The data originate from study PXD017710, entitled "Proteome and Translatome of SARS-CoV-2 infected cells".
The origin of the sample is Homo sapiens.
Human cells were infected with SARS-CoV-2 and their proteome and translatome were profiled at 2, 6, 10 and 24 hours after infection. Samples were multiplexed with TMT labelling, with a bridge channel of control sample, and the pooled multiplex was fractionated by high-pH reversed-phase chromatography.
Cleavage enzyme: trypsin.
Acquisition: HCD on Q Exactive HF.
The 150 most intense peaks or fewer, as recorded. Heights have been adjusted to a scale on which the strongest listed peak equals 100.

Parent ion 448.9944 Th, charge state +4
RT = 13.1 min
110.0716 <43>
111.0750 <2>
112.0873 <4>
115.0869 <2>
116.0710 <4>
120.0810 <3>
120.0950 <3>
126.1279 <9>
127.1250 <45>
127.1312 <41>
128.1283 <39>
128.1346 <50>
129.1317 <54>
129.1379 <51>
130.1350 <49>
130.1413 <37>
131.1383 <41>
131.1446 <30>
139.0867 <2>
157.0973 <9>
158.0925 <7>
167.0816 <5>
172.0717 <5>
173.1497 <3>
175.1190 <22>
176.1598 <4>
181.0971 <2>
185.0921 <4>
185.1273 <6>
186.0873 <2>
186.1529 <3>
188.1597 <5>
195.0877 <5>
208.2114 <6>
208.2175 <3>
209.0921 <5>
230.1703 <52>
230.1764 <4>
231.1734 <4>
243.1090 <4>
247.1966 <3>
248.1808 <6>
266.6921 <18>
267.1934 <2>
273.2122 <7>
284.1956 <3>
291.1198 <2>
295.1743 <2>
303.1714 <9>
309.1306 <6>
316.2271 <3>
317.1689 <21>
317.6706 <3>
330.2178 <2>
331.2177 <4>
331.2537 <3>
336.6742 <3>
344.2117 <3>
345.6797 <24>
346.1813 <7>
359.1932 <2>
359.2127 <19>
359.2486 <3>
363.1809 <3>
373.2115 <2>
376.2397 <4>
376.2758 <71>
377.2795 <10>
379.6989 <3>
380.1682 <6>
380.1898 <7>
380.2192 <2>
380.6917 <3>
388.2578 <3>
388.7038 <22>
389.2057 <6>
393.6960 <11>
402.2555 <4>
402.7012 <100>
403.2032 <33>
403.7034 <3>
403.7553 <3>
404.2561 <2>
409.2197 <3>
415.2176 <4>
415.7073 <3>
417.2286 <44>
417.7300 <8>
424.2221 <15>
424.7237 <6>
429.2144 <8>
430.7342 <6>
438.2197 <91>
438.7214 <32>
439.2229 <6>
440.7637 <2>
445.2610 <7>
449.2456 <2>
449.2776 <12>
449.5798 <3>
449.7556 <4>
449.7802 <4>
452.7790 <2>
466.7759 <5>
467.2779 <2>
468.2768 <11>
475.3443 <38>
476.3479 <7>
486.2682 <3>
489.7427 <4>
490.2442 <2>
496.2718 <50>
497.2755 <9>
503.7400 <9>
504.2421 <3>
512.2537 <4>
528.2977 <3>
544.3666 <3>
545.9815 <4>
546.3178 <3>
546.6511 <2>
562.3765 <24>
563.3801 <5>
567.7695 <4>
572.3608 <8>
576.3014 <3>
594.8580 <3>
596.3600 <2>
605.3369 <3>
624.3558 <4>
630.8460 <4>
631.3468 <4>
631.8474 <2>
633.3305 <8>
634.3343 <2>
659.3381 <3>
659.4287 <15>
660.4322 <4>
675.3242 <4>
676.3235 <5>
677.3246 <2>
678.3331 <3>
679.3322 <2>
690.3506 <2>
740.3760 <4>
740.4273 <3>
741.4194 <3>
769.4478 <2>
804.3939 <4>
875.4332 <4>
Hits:
1) [+229.1629]-EHHGNAMQPSVK[+229.1629] [high]
Elemental formula: C71[13C]8H127N21[15N]2O22S
Calculated monoisotopic mass: 1791.9456 Da
Error: +1.6 ppm
Intensity explained: 75%
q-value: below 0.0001
Taxon: Homo sapiens
Neutral mass: 1791.948 Da
Peak identities: 110.0716 (immonium H); 111.0750 (immonium H isotope); 126.1279 (reporter); 127.1250 (reporter); 127.1312 (reporter); 128.1283 (reporter); 128.1346 (reporter); 129.1317 (reporter); 129.1379 (reporter); 130.1350 (reporter); 130.1413 (reporter); 131.1383 (reporter); 131.1446 (reporter); 157.0973 (int PS-28); 158.0925 (int NA-28); 167.0816 (int PS-18); 172.0717 (int GN); 185.0921 (int PS); 186.0873 (int NA); 195.0877 (int HG); 230.1703 (cleaved tag); 231.1734 (cleaved tag isotope); 243.1090 (int GNA); 309.1306 (int HGN); 317.1689 (b3^2); 317.6706 (b3^2 isotope); 330.2178 (y4^2); 331.2177 (a1); 336.6742 (b4-18^2); 345.6797 (b4^2); 346.1813 (b4^2 isotope); 359.2127 (b1); 359.2486 (y1-17); 376.2758 (y1); 377.2795 (y1 isotope); 380.1682 (int HGNA); 393.6960 (b5-18^2); 402.7012 (b5^2); 403.2032 (b5^2 isotope); 403.7034 (b5^2 2nd isotope); 429.2144 (b6-18^2); 438.2197 (b6^2); 438.7214 (b6^2 isotope); 439.2229 (b6^2 2nd isotope); 468.2768 (a2); 475.3443 (y2); 476.3479 (y2 isotope); 496.2718 (b2); 497.2755 (b2 isotope); 503.7400 (b7^2); 504.2421 (b7^2 isotope); 544.3666 (y3-18); 562.3765 (y3); 563.3801 (y3 isotope); 567.7695 (b8^2); 605.3369 (a3); 633.3305 (b3); 634.3343 (b3 isotope); 659.4287 (y4); 660.4322 (y4 isotope); 690.3506 (b4); 804.3939 (b5); 875.4332 (b6)